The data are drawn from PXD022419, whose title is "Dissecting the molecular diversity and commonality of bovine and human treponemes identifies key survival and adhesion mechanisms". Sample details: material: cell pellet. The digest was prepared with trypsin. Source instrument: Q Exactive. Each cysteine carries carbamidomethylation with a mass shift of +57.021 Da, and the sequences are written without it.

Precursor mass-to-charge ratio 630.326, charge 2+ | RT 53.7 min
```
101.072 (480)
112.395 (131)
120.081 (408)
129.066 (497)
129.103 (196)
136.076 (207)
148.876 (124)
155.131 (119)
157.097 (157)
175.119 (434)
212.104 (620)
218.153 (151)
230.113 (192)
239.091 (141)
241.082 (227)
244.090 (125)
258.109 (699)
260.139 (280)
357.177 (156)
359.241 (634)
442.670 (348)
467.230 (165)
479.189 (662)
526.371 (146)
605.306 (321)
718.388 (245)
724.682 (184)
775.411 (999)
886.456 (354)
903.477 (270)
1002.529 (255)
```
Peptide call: QEVQGIMDALR
Confidence: 99%
Other contenders: none close
Elemental formula: C52H90N16O18S
Theoretical neutral mass: 1258.6340 Da
Explained intensity: 55%
Bond coverage: 7 of 10
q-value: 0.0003
Source protein: Flagellar biosynthesis protein FlhA (flhA, A0AA87TEL3)
Fragment ions:
y7: 775.411
b2: 258.109
y3: 359.241
a1: 101.072
y1: 175.119
y8-NH3: 886.456
y5: 605.306
y8: 903.477
y9: 1002.529
y6: 718.388
b2-NH3: 241.082
a2: 230.113
b4-H2O: 467.230
b3: 357.177